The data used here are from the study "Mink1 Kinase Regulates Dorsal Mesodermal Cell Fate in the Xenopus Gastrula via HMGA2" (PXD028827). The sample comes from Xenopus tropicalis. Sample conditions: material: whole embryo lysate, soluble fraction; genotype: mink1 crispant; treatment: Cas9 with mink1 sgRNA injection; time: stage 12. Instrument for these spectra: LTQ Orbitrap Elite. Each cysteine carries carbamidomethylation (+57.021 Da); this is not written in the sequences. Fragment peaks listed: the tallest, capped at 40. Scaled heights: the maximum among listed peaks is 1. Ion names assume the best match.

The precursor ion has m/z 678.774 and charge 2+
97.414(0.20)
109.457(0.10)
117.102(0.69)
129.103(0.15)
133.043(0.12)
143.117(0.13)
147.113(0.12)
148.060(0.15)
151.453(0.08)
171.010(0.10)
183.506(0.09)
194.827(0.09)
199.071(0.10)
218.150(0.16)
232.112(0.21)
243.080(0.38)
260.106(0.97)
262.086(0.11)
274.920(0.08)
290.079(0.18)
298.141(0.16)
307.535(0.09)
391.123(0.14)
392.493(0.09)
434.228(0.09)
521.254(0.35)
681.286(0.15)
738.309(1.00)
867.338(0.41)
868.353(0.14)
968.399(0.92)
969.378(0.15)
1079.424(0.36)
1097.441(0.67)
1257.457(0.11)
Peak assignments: 129.103 [y1-H2O], 133.043 [immonium C(cam)], 147.113 [y1], 218.150 [y2], 232.112 [a2], 260.106 [b2], 262.086 [internal-CE-CO], 290.079 [internal-CE], 391.123 [internal-CET], 434.228 [y4], 521.254 [y5], 681.286 [y6], 738.309 [y7], 968.399 [y9], 1079.424 [y10-H2O], 1097.441 [y10]
Top hit: VCETEGCSSEAK, 99%
Calculated mass: 1355.5333 Da | Matched intensity: 63% | Backbone bonds with an ion: 8 of 11 | Species: Xenopus tropicalis | Precursor neutral mass: 1355.533 Da